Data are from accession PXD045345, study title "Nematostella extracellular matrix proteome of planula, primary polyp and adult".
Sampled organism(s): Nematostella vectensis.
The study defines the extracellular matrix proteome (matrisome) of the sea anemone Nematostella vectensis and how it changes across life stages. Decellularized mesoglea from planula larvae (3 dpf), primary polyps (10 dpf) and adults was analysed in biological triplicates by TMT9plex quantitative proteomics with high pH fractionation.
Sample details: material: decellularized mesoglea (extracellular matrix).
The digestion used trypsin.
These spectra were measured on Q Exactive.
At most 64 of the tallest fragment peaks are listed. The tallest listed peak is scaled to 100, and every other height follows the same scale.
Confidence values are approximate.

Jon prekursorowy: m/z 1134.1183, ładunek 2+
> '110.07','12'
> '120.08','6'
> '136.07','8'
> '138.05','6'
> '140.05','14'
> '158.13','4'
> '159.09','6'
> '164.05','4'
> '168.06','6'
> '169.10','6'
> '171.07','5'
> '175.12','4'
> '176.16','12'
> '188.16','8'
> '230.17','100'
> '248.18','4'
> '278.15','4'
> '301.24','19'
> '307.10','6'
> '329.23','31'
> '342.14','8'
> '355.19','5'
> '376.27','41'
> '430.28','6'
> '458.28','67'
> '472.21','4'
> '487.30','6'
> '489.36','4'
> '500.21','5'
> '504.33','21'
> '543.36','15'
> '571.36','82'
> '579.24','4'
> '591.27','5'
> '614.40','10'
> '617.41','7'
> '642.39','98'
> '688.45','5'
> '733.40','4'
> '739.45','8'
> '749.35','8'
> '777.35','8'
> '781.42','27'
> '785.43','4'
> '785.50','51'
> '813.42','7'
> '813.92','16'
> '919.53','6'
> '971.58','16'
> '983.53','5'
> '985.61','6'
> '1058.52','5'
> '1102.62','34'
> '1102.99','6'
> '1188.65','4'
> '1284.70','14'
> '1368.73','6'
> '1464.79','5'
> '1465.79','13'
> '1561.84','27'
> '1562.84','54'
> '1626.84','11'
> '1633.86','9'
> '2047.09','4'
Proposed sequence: [TMT6plex]-VELAPPM[Oxidation]PSEWPAIQK[TMT6plex]
Assignment confidence: confident, 99%
Molecular formula: C99[13C]8H169N21[15N]2O28S; Monoisotopic mass: 2266.2437 Da; Mass error: -9.6 ppm; Intensity explained: 69%; Cleavages seen: 12 of 15; Source protein: ATP synthase subunit (NEMVEDRAFT_v1g186925, A7S8G1); Location: 47-62; Observed mass: 2266.222 Da; Order taken from the database: P6-M7, P8-E10
Identified fragments:
> '110.07','12' "unknown"
> '120.08','6' "unknown"
> '136.07','8' "unknown"
> '138.05','6' "unknown"
> '140.05','14' "unknown"
> '158.13','4' "unknown"
> '159.09','6' "immonium W"
> '164.05','4' "unknown"
> '168.06','6' "unknown"
> '169.10','6' "int(AP)"
> '171.07','5' "unknown"
> '175.12','4' "unknown"
> '176.16','12' "unknown"
> '188.16','8' "unknown"
> '230.17','100' "whole tag"
> '248.18','4' "unknown"
> '278.15','4' "unknown"
> '301.24','19' "a1"
> '307.10','6' "unknown"
> '329.23','31' "b1"
> '342.14','8' "int(PPM[Oxidation])"
> '355.19','5' "unknown"
> '376.27','41' "y1"
> '430.28','6' "a2"
> '458.28','67' "b2"
> '472.21','4' "unknown"
> '487.30','6' "y2-17"
> '489.36','4' "unknown"
> '500.21','5' "int(PSEW)"
> '504.33','21' "y2"
> '543.36','15' "a3"
> '571.36','82' "b3"
> '579.24','4' "unknown"
> '591.27','5' "unknown"
> '614.40','10' "a4"
> '617.41','7' "y3"
> '642.39','98' "b4"
> '688.45','5' "y4"
> '733.40','4' "unknown"
> '739.45','8' "b5"
> '749.35','8' "unknown"
> '777.35','8' "unknown"
> '781.42','27' "y12-64(2+)"
> '785.43','4' "unknown"
> '785.50','51' "y5"
> '813.42','7' "y12(2+)"
> '813.92','16' "unknown"
> '919.53','6' "b7-64"
> '971.58','16' "y6"
> '983.53','5' "b7"
> '985.61','6' "unknown"
> '1058.52','5' "unknown"
> '1102.62','34' "unknown"
> '1102.99','6' "unknown"
> '1188.65','4' "unknown"
> '1284.70','14' "y9"
> '1368.73','6' "unknown"
> '1464.79','5' "y11-64"
> '1465.79','13' "unknown"
> '1561.84','27' "y12-64"
> '1562.84','54' "unknown"
> '1626.84','11' "unknown"
> '1633.86','9' "unknown"
> '2047.09','4' "unknown"